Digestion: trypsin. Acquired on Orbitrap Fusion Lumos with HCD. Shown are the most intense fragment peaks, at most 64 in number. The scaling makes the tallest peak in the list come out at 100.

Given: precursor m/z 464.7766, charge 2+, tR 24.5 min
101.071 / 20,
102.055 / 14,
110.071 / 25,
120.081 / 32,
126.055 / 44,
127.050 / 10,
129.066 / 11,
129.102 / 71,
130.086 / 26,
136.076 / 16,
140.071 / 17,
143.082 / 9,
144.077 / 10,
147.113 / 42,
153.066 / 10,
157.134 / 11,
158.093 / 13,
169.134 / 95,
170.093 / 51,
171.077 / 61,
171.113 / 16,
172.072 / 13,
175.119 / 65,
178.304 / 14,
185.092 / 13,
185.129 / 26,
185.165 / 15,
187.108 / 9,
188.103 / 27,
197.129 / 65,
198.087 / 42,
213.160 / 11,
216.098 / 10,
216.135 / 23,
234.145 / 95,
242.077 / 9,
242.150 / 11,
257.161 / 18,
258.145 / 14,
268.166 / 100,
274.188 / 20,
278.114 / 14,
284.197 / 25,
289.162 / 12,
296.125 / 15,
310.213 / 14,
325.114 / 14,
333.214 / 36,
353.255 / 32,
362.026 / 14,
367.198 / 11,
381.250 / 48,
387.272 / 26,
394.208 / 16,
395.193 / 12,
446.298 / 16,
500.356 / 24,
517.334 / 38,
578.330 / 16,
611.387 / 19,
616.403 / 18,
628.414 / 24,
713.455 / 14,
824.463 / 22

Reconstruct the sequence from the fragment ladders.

Precursor at m/z 464.7766 and 2+, hence neutral mass 927.539 Da.

Reading the y ions from the C-terminus, with water plus a proton (19.018) as the start:
y1 147.113: +128.095 = K
y2 234.145: +87.032 = S
y3 333.214: +99.069 = V
y4 446.298: +113.084 = L/I
y5 517.334: +71.036 = A
y6 616.403: +99.069 = V
y7 713.455: +97.052 = P
Delta (MH+ - last y): 215.09 = possibly N + T, or Q + S (order not shown)

These singly charged ions give only part of the sequence: <gap 215.09>PVALVSK. Any L could be I.

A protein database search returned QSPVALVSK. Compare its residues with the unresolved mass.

The gap of 215.09 is QS, calculated 215.091.
The whole peptide comes to 927.539 Da, against 927.539 measured.

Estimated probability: 99%
What each peak is: a1 at 101.07; y1-H2O at 129.10; y1-NH3 at 130.09; y1 at 147.11; a2 at 188.10; b2-H2O at 198.09; b2 at 216.10; y2-H2O at 216.14; y2 at 234.15; internal PVA at 268.17; internal VAL at 284.20; b3-NH3 at 296.13; y3 at 333.21; internal PVAL at 381.25; b4-H2O at 394.21; b4-NH3 at 395.19; y4 at 446.30; y5 at 517.33; b6-H2O at 578.33; y6 at 616.40; y7 at 713.46